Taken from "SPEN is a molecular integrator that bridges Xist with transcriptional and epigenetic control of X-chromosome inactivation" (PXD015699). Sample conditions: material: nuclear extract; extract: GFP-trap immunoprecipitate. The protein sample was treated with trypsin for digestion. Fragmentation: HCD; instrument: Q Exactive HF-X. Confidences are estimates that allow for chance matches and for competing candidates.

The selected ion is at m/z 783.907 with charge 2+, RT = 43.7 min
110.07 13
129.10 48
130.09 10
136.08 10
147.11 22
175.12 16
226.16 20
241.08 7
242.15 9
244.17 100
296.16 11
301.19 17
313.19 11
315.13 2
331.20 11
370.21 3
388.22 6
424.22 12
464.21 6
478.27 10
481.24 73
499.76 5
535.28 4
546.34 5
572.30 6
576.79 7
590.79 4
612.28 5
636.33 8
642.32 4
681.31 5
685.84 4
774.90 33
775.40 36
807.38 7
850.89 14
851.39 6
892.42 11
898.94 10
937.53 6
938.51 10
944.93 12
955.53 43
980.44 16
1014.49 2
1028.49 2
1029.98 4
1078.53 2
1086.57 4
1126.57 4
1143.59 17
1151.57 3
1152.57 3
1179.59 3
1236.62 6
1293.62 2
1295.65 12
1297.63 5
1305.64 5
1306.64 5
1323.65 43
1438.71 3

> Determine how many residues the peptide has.
A total of 15 residues.

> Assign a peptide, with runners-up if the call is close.
[-17.0265]-QALQGMPVRNTGSPK (99%)

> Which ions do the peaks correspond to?
129.10 = y1-H2O; 130.09 = y1-NH3; 147.11 = y1; 226.16 = y2-H2O; 242.15 = internal LQ; 244.17 = y2; 296.16 = b3; 313.19 = y3-H2O; 331.20 = y3; 370.21 = y4-H2O; 388.22 = y4; 424.22 = b4; 464.21 = b5-NH3; 478.27 = y9++; 481.24 = b5; 535.28 = y10-NH3++; 572.30 = y11++; 612.28 = b6; 636.33 = y12++; 774.90 = precursor-H2O++; 775.40 = precursor-NH3++; 937.53 = y9-H2O; 938.51 = y9-NH3; 955.53 = y9; 1086.57 = y10; 1126.57 = y11-NH3; 1143.59 = y11; 1179.59 = b11; 1236.62 = b12; 1295.65 = a13; 1305.64 = b13-H2O; 1306.64 = b13-H2O iso1; 1323.65 = b13

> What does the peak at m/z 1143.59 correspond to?
Peak at m/z 1143.59, assigned y11: the last 11 residues (GMPVRNTGSPK), charge 1+.

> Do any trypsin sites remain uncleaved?
1; cleavage was missed after R9.

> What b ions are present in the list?
b3, b4, b5, b6, b11, b12 and b13.

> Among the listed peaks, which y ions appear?
y1, y2, y3, y4, y9, y10, y11 and y12.